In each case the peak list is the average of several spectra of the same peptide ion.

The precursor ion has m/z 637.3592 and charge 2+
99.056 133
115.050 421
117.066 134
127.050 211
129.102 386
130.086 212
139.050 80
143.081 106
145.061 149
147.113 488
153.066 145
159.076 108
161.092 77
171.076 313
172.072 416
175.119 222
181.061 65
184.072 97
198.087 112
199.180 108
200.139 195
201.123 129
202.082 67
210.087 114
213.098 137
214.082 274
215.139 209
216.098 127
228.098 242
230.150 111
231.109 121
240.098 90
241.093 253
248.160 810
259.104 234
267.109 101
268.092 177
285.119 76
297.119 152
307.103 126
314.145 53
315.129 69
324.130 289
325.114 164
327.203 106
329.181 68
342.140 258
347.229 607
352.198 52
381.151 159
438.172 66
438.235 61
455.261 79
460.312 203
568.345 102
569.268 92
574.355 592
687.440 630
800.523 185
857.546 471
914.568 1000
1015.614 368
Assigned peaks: {"115.050": "b2", "117.066": "internal GS-CO", "127.050": "internal GS-H2O", "129.102": "y1-H2O", "130.086": "y1-NH3", "145.061": "internal GS", "147.113": "y1", "159.076": "internal TG", "172.072": "b3", "184.072": "internal GGS-H2O", "198.087": "internal TGG-H2O", "201.123": "internal VT", "202.082": "internal GGS", "216.098": "internal TGG", "230.150": "y2-H2O", "231.109": "a4", "241.093": "b4-H2O", "248.160": "y2", "259.104": "b4", "327.203": "internal NIV", "329.181": "internal TGGL", "342.140": "b5-H2O", "347.229": "y3", "460.312": "y4", "569.268": "b8-H2O", "574.355": "y5", "687.440": "y6", "800.523": "y7", "857.546": "y8", "914.568": "y9", "1015.614": "y10"}
First choice: GGGSTGGLINIVTK
How sure: 99%
Alternative assignments: none
Molecular formula: C54H96N16O19 | Backbone bonds with an ion: 12 of 13 | Stretches of unproven order: none

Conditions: Sample source (organism): Escherichia coli. Fragment ions were generated by HCD.